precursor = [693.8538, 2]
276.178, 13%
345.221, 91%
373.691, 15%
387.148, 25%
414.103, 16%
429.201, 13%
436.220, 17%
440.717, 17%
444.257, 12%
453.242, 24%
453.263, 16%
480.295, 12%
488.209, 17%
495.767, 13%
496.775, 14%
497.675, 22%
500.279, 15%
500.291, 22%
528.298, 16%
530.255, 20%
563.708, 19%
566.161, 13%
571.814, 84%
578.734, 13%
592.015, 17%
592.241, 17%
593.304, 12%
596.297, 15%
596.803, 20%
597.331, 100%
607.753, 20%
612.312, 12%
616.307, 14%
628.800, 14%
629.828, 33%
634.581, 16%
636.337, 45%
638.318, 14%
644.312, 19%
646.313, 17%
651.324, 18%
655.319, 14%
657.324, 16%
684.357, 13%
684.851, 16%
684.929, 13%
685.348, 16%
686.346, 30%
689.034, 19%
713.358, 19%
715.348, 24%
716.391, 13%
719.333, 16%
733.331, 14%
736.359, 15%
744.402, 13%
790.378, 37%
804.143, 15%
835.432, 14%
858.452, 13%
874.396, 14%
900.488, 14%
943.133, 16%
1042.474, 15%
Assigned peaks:
ion	m/z
y3+	345.22
y10++	528.30
y11++	571.81
y12++	636.34
b4+	488.21
b10+	1042.47
y5-NH3+	530.26
parent-H2O++	684.85
parent-H2O++ isotope	685.35
Best candidate: DESRPGVVSDGLR
How sure: 85%
Close rivals: n/a
Modifications: none
Molecular formula: C56H95N19O22
Theoretical neutral mass: 1385.6899 Da
Precursor error: +2.3 ppm
Explained intensity: 24%
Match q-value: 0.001
From protein: Late embryogenesis abundant protein At3g53040 (LOC101492177, A0A1S3E2A8)
Species: Cicer arietinum
Residues whose order the peaks leave open: P5-D10, G11-R13

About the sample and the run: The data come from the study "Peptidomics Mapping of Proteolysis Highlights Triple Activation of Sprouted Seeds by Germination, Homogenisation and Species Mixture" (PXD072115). Recorded on timsTOF Pro.